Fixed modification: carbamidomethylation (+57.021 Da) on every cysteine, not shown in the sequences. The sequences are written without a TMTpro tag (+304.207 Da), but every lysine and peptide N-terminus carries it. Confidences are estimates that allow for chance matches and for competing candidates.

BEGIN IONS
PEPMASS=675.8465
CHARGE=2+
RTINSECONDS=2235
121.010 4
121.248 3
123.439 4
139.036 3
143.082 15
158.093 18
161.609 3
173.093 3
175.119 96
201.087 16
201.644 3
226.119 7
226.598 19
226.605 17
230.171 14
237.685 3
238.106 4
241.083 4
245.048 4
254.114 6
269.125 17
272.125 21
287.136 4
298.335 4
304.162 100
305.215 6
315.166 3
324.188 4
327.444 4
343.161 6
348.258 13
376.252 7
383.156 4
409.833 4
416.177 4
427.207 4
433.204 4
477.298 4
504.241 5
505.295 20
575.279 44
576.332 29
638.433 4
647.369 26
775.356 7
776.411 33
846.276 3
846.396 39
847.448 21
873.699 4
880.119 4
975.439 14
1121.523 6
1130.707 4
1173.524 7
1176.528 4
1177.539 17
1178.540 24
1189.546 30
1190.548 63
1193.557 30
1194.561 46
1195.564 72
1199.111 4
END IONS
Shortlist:
1) AEAAEAAEER - 99%
Modifications: only the fixed ones | Cleavages seen: 9 of 9 | Species: Rattus norvegicus | Residues whose order the peaks leave open: none
Labelled peaks: y1 175.119 | y2 304.162 | y3 433.204 | y4 504.241 | y5 575.279 | y7 775.356 | y8 846.396 | y9 975.439 | b1 376.252 | b2 505.295 | b3 576.332 | b4 647.369 | b5 776.411 | b6 847.448 | y1-17 158.093 | y2-17 287.136 | y3-17 416.177 | a1 348.258 | a2 477.298 | int. AA 143.082 | int. EA-28 173.093 | int. EA 201.087 | int. EAA-18 254.114 | int. EAA 272.125 | int. AAEA 343.161 | intact tag 305.215

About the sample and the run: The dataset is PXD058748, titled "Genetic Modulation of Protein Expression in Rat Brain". The sample is from Rattus norvegicus. Sample conditions: material: whole brain. Digestion enzyme: trypsin. The fragmentation method was HCD, and the measurements were made on Orbitrap Fusion.